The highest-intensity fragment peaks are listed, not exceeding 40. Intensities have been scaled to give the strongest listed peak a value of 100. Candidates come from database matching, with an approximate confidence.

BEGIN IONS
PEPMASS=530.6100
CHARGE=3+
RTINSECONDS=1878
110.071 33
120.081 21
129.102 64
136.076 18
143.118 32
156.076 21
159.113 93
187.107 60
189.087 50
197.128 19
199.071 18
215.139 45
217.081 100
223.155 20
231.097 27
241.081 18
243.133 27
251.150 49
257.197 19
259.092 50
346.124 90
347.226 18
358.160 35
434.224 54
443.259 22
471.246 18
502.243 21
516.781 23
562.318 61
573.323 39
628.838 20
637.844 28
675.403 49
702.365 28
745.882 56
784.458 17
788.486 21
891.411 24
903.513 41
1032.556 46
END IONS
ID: VSEEIEDIIKKGET (fairly high, 90%)
Chemical formula: C68H116N16O27; Error: -7.2 ppm; Share of listed intensity explained: 76%; Backbone bonds with an ion: 10 of 13; From protein: Gamma-glutamylcyclotransferase (GGCT, O75223); Protein's organism: Homo sapiens; Precursor neutral mass: 1588.808 Da; Stretches of unproven order: K11-T14
What each peak is:
217.081 → int. SE
159.113 → a2
346.124 → int. SEE
562.318 → y5
187.107 → b2
745.882 → y13²⁺
434.224 → y4
189.087 → int. SE-CO
259.092 → int. EE
675.403 → y6
1032.556 → y9
215.139 → int. EI-CO
903.513 → y8
573.323 → y10²⁺
358.160 → int. IED
637.844 → y11²⁺
702.365 → y12²⁺
231.097 → y2-H2O
243.133 → int. EI
516.781 → y9²⁺
443.259 → y8-H2O²⁺
788.486 → y7
628.838 → y11-H2O²⁺
257.197 → int. KK
241.081 → int. EE-H2O
471.246 → int. IEDI
199.071 → int. SE-H2O

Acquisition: Taxon: Homo sapiens. Recorded for this sample: material: urine; clinical group: healthy; extract: protein fraction (ultrafiltration retentate, digested); fraction: fraction 6; method: LC-MS/MS, Q Exactive. Fragmentation used: HCD.